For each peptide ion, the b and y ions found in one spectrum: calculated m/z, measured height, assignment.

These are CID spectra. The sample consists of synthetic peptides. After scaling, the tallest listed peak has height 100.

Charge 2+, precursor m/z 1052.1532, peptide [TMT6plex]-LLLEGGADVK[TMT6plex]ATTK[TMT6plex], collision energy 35
343.254 18 b1
376.276 10 y1
456.338 38 b2
477.323 10 y2
569.422 35 b3
578.371 13 y3
610.884 4 y7++
646.403 3 y8++
649.408 18 y4
674.914 6 y9++
698.465 51 b4
703.424 33 y10++
727.953 8 b10++
755.486 15 b5
763.471 9 b11++
767.946 6 y11++
812.508 14 b6
813.995 9 b12++
824.488 11 y12++
864.519 6 b13++
881.030 27 y13++
883.545 15 b7
998.572 100 b8
1006.666 34 y5
1097.640 15 b9
1105.734 91 y6
1220.761 20 y7
1291.799 10 y8
1348.820 16 y9
1405.842 65 y10
1454.898 22 b10
1525.935 11 b11
1534.884 27 y11
1626.983 6 b12
1647.968 20 y12
1728.031 7 b13
1761.052 15 y13

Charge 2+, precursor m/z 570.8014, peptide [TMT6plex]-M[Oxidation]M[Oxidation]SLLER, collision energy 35
175.119 14 y1
304.162 36 y2
377.206 29 b1
524.241 100 b2
530.330 21 y4
617.362 29 y5
764.397 14 y6
837.441 29 b5
966.484 21 b6

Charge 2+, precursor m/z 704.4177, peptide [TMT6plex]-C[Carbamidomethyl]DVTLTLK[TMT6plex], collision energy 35
376.276 31 y1
390.201 14 b1
489.360 20 y2
505.228 100 b2
590.407 36 y3
604.296 29 b3
804.539 44 y5
818.428 24 b5
903.608 71 y6
919.476 16 b6
1018.635 19 y7
1032.560 9 b7

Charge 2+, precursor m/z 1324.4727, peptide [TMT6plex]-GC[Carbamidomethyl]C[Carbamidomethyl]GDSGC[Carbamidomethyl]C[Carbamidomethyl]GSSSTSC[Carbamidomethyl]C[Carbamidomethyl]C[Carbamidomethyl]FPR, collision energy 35
419.240 5 y3
447.222 4 b2
579.271 7 y4
607.253 6 b3
664.274 5 b4
674.758 1 y11++
703.268 1 y12++
739.301 5 y5
779.301 99 b5
863.299 1 y14++
866.333 13 b6
891.810 2 y15++
899.332 11 y6
923.355 9 b7
935.326 3 y16++
986.364 17 y7
992.839 3 y17++
1021.350 2 y18++
1083.385 14 b8
1087.412 11 y8
1174.444 20 y9
1181.380 4 y20++
1243.416 15 b9
1261.476 32 y10
1300.438 15 b10
1348.508 7 y11
1387.470 14 b11
1405.529 13 y12
1474.502 9 b12
1561.534 9 b13
1565.560 13 y13
1662.581 5 b14
1725.591 5 y14
1749.613 4 b15
1782.612 16 y15
1869.644 100 y16
1909.644 4 b16
1984.671 4 y17

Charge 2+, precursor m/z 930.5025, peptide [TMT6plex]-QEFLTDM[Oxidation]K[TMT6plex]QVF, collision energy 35
358.229 15 b1
487.271 31 b2
634.340 23 b3
734.400 8 b8++
747.424 31 b4
750.471 8 y4
798.429 54 b9++
848.472 100 b5
897.507 54 y5
963.498 92 b6
1113.581 15 y7
1226.665 8 y8
1373.734 15 y9

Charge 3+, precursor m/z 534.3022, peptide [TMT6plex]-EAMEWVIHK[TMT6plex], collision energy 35
257.171 53 y2++
313.713 33 y3++
359.213 3 b1
363.247 8 y4++
376.276 63 y1
430.250 6 b2
456.287 32 y5++
513.335 100 y2
520.808 2 y6++
561.290 6 b3
613.315 26 b8++
621.847 2 y8++
626.419 42 y3
690.333 50 b4
725.487 6 y4
876.412 43 b5
911.566 2 y5
975.481 40 b6
1088.565 21 b7

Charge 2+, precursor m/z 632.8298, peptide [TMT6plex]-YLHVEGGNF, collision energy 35
280.129 2 y2
371.726 5 b4++
393.234 2 b1
394.172 3 y4
436.247 12 b5++
436.717 9 y8++
464.758 9 b6++
493.269 12 b7++
506.318 9 b2
523.215 6 y5
550.290 100 b8++
622.283 3 y6
643.377 13 b3
742.445 20 b4
759.342 3 y7
871.488 15 b5
872.426 9 y8
928.509 1 b6
985.530 4 b7

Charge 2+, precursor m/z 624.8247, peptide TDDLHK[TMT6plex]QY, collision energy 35
217.082 2 b2
310.140 8 y2
332.109 20 b3
402.732 49 y4++
445.193 7 b4
459.274 54 y5++
470.258 75 b6++
516.787 54 y6++
534.288 100 b7++
574.301 8 y7++
582.252 39 b5
667.398 66 y3
804.457 38 y4
917.541 3 y5
939.510 34 b6
1032.568 2 y6

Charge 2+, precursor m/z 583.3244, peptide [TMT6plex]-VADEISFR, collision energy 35
175.119 4 y1
322.187 2 y2
329.239 14 b1
400.276 11 b2
409.219 2 y3
419.209 2 y7++
515.303 100 b3
522.303 34 y4
644.345 32 b4
651.346 95 y5
757.429 13 b5
766.373 14 y6
837.410 22 y7
844.461 9 b6
991.530 8 b7

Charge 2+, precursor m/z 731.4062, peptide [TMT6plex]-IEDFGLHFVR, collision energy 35
274.187 7 y2
336.203 3 y5++
343.254 37 b1
364.714 1 y6++
421.256 15 y3
472.297 17 b2
521.282 17 b7++
558.315 9 y4
560.283 5 y9++
587.324 100 b3
594.816 21 b8++
671.399 17 y5
791.414 8 b5
875.489 79 y7
904.498 25 b6
990.516 20 y8
1041.557 14 b7
1119.558 22 y9
1188.625 22 b8
1287.693 17 b9

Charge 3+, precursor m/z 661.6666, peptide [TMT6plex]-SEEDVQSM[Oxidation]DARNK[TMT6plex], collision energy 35
359.232 100 y4++
647.343 60 y9++
690.314 40 b4
1266.536 10 b9

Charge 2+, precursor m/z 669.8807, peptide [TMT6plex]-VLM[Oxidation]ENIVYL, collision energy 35
295.165 72 y2
394.234 6 y3
832.444 2 b5
945.528 23 b6
1044.596 100 b7

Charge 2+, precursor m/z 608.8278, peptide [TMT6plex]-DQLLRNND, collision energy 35
248.088 6 y2
345.197 45 b1
362.131 3 y3
428.266 21 b5++
436.733 9 y7++
473.256 13 b2
485.288 15 b6++
518.232 9 y4
542.309 100 b7++
586.340 92 b3
631.316 6 y5
699.424 31 b4
744.400 6 y6
855.525 19 b5
872.458 34 y7
969.568 3 b6

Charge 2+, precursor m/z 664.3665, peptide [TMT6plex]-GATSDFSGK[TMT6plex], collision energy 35
287.192 33 b1
358.229 50 b2
376.276 92 y1
433.297 67 y2
459.276 67 b3
485.756 8 y7++
520.329 67 y3
521.274 17 y8++
546.308 50 b4
667.398 25 y4
782.425 42 y5
808.404 50 b6
869.457 75 y6
895.436 33 b7
952.457 33 b8
970.504 100 y7
1041.541 25 y8